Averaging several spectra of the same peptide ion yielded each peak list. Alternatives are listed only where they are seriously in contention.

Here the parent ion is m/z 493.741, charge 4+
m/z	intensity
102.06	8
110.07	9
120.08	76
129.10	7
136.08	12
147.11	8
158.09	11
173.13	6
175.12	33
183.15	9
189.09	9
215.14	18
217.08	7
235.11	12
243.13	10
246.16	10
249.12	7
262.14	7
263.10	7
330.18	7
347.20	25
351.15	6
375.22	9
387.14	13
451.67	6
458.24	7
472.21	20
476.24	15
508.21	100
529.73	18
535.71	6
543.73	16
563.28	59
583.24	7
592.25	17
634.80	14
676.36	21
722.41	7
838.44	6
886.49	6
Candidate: LEFTGQSVDAPLLSETAR plus a potassium ion in place of a proton (+37.956 Da), site not determined
ID confidence: good
Interpreted peaks: {"imm E": 102.06, "imm F": 120.08, "y1-NH3": 158.09, "y1": 175.12, "int SE-CO": 189.09, "a2": 215.14, "int SE": 217.08, "b2": 243.13, "y2": 246.16, "int FT": 249.12, "y3-NH3": 330.18, "y3": 347.20, "y4-H2O": 458.24, "y4": 476.24, "y5": 563.28, "y6": 676.36, "y8": 886.49}

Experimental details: The analysed material came from Escherichia coli. Fragmentation technique: HCD.